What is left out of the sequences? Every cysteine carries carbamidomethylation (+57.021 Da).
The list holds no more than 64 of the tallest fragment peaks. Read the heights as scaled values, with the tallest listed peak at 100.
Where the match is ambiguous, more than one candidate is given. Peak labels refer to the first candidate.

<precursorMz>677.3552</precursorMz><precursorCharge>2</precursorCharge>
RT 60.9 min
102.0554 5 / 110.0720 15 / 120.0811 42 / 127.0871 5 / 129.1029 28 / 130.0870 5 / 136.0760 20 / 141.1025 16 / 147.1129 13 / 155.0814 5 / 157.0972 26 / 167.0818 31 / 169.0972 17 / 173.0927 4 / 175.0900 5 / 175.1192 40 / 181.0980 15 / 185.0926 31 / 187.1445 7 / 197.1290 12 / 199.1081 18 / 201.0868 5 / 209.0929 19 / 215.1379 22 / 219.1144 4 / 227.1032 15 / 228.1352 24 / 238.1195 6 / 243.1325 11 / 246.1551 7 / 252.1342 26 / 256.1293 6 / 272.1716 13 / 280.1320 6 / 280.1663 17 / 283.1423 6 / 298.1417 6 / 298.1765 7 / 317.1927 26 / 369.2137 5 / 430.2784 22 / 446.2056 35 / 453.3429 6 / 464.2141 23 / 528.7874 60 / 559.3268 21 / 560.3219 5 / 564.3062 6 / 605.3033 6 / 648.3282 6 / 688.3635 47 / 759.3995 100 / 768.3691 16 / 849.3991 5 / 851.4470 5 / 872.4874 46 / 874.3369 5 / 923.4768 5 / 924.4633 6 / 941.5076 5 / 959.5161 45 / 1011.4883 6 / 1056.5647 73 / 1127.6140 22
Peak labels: 102.0554 is a1, 141.1025 is internal-PA-CO, 157.0972 is internal-PS-CO, 167.0818 is internal-PS-H2O, 169.0972 is internal-PA, 173.0927 is internal-AE-CO, 175.1192 is y1, 185.0926 is internal-PS, 199.1081 is a2, 201.0868 is internal-AE, 209.0929 is b2-H2O, 215.1379 is internal-EI-CO, 227.1032 is b2, 238.1195 is internal-APS-H2O, 243.1325 is internal-EI, 246.1551 is y2, 256.1293 is internal-APS, 280.1320 is b3-H2O, 280.1663 is internal-PSL-H2O, 298.1417 is b3, 298.1765 is internal-PSL, 317.1927 is y3, 369.2137 is internal-APSL, 430.2784 is y4, 464.2141 is b5-H2O, 528.7874 is y10²⁺, 559.3268 is y5, 564.3062 is y11²⁺, 648.3282 is b7-H2O, 688.3635 is y6, 759.3995 is y7, 872.4874 is y8, 941.5076 is y9-H2O, 959.5161 is y9, 1056.5647 is y10, 1127.6140 is y11
Proposed sequence: EPAPSLAEEIAAR
P(correct): 0.99
Other contenders: -
Formula: C58H96N16O21 | Theoretical neutral mass: 1352.6936 Da | Mass error: +1.7 ppm | Backbone bonds with an ion: 11 of 12 | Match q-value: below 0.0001 | Organism: Paracoccus denitrificans | Precursor neutral mass: 1352.696 Da

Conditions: Organism: Paracoccus denitrificans PD1222. Conditions of this sample: strain: PD1222; material: cells; time: mid-exponential phase; extract: SDS lysate, tryptic peptides (SP3). Cleaved with trypsin. The data come from Q Exactive.